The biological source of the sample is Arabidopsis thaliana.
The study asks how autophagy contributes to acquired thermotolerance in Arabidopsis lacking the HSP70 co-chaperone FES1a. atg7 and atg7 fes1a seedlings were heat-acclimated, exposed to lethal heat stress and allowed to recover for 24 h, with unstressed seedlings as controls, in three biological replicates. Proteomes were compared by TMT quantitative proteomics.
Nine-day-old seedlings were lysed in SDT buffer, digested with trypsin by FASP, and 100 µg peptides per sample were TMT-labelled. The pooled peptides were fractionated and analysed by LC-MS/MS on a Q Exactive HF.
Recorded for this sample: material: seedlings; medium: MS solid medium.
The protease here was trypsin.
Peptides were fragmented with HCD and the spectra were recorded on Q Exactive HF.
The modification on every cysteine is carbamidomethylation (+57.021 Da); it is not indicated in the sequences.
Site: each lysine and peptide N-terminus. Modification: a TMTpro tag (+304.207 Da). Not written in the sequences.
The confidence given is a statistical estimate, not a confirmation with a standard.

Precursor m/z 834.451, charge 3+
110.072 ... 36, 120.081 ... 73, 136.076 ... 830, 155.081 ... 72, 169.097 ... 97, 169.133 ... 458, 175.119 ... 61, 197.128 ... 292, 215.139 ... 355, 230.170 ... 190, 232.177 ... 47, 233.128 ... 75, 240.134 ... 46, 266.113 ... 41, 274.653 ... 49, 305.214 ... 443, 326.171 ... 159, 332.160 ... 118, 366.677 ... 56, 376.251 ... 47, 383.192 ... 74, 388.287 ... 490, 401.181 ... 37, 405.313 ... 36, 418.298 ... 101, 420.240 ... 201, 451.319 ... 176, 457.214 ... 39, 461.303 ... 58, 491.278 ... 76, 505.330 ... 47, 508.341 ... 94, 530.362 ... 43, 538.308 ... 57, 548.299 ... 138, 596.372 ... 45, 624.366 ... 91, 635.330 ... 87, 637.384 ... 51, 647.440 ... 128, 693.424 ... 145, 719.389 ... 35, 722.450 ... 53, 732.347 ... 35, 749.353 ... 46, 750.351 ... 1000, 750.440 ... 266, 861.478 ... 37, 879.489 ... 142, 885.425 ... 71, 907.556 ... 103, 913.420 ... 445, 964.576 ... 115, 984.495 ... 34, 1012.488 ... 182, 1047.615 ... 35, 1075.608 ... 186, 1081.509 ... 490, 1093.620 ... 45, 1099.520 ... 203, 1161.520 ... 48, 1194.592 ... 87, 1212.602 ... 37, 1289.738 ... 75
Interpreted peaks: 136.076 -> imm. Y, 155.081 -> int(GP), 197.128 -> y2-H2O, 215.139 -> y2, 305.214 -> whole tag, 326.171 -> int(PVE), 383.192 -> int(PVEG), 420.240 -> b1, 530.362 -> int(KP), 538.308 -> y7-H2O^2, 548.299 -> b2, 596.372 -> int(YK), 635.330 -> b3, 647.440 -> y3, 693.424 -> int(PYK), 732.347 -> b4-H2O, 750.351 -> b4, 885.425 -> a5, 907.556 -> y5, 913.420 -> b5, 964.576 -> y6, 984.495 -> a6, 1012.488 -> b6, 1075.608 -> y7-H2O, 1081.509 -> b7-H2O, 1093.620 -> y7, 1099.520 -> b7, 1194.592 -> b8-H2O, 1212.602 -> b8, 1289.738 -> y9
Candidate sequences:
1) DQSDYVSIPVEGPYKPV, probability 99%
Formula: C102[13C]14H179N21[15N]4O35; Monoisotopic mass: 2500.3347 Da; Source protein: Adenosylhomocysteinase 2 (SAHH2, Q9LK36); Taxon: Arabidopsis thaliana